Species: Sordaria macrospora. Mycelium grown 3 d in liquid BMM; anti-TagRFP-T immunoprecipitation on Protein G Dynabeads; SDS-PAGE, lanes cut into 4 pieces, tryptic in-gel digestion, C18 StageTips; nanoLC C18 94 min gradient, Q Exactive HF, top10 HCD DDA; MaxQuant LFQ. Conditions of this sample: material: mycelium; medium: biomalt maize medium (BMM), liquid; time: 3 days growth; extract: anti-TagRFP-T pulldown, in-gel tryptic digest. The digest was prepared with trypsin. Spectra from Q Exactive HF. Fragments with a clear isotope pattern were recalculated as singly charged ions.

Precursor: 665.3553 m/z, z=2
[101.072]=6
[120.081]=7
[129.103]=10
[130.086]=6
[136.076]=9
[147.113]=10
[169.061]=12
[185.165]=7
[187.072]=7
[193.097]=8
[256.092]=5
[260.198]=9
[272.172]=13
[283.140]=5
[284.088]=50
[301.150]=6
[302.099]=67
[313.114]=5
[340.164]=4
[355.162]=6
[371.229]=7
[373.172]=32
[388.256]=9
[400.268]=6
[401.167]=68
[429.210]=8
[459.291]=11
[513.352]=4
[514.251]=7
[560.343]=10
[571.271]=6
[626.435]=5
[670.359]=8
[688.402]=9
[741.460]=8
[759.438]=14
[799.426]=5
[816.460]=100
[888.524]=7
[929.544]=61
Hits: {"(+27.99)-ASDVIGAQTAQLK": "85%"}
Chemical formula: C56H96N16O21
Theoretical neutral mass: 1328.6936 Da
Precursor neutral mass: 1328.696 Da
Ion assignments:
101.072 immonium Q
129.103 y1-H2O
130.086 y1-NH3
147.113 y1
169.061 b2-H2O
187.072 b2
260.198 y2
283.140 int(AQT-H2O)
284.088 b3-H2O
301.150 int(AQT)
302.099 b3
371.229 y3-NH3
373.172 a4
388.256 y3
401.167 b4
429.210 int(QTAQ)
459.291 y4
514.251 b5
560.343 y5
571.271 b6
688.402 y6
759.438 y7
799.426 y8-NH3
816.460 y8
929.544 y9